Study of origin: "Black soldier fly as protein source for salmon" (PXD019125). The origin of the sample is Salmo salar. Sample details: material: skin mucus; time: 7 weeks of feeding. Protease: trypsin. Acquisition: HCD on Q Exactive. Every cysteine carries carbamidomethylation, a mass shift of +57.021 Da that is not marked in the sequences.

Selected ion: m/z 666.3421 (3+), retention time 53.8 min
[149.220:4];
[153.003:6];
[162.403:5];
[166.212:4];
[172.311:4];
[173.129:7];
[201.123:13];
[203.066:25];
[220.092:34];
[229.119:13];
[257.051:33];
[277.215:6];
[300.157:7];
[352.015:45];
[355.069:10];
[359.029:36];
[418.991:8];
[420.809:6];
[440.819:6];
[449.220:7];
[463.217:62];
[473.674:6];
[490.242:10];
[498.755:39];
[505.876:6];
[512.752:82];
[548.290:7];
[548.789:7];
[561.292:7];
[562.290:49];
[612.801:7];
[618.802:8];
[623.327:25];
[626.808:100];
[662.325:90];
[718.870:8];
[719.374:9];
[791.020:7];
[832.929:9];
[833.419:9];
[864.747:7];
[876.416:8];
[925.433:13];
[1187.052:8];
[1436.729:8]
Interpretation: SLREHMGNVVEALIDLSN (confidence 99%)
Share of listed intensity explained: 65%
Protein's organism: Salmo salar
Precursor neutral mass: 1996.004 Da
Peaks accounted for:
173.129,a(2)
201.123,b(2)
203.066,y(2)-NH3
220.092,y(2)
229.119,internal-VE
300.157,internal-VEA
463.217,b(8) 2+
512.752,b(9) 2+
561.292,y(5)
562.290,b(10) 2+
623.327,b(5)
626.808,b(11) 2+
662.325,b(12) 2+
718.870,b(13) 2+
719.374,b(13) 2+ iso1
832.929,b(15) 2+
925.433,b(8)
1436.729,b(13)